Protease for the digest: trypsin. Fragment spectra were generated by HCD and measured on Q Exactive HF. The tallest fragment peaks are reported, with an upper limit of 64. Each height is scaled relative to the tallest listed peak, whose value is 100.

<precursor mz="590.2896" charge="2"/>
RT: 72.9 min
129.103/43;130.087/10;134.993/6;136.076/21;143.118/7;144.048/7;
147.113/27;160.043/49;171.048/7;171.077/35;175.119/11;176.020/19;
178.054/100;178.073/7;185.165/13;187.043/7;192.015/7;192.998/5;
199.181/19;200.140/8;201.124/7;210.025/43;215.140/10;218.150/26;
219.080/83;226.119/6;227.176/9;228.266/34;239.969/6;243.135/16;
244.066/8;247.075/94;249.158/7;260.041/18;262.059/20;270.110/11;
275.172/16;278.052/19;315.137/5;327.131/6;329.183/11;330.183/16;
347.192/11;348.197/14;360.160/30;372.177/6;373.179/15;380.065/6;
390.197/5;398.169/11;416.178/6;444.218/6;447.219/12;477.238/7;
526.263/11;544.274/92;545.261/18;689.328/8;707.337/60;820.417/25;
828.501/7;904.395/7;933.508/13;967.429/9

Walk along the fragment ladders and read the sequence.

From precursor m/z 590.2896 and charge 2+, the neutral mass comes to 1178.565 Da.

For the y series, read from the C-terminus and start from water plus a proton (19.018):
y1 147.113: +128.095 = K
y2 218.150: +71.037 = A
y3 275.172: +57.022 = G
y4 390.197: +115.025 = D
y5 447.219: +57.022 = G
y6 544.274: +97.055 = P
y7 707.337: +163.063 = Y
y8 820.417: +113.080 = L/I
y9 933.508: +113.091 = L/I
From the last y ion to the intact peptide (MH+): 246.06 = a gap (could be D + M, in either order)

Here is the b series, read from the N-terminus and starting from a proton (1.007):
b2 247.075: +246.068 = a gap (could be D + M, in either order)
b3 360.160: +113.085 = L/I

Together the steps give <246.068>LLYPGDGAK, with each open stretch written as its mass. L is written for L/I.

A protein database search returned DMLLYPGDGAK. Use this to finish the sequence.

246.068: DM, 246.067 by calculation
The peptide's calculated mass is 1178.564 Da.

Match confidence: almost certain
Peak identities:
147.113: y1
218.150: y2
275.172: y3
390.197: y4
447.219: y5
544.274: y6
707.337: y7
820.417: y8
933.508: y9
247.075: b2
360.160: b3
129.103: y1-18
130.087: y1-17
200.140: y2-18
201.124: y2-17
526.263: y6-18
689.328: y7-18
219.080: a2
199.181: int LL-28
227.176: int LL
270.110: int PGD
327.131: int PGDG
398.169: int PGDGA
136.076: immonium Y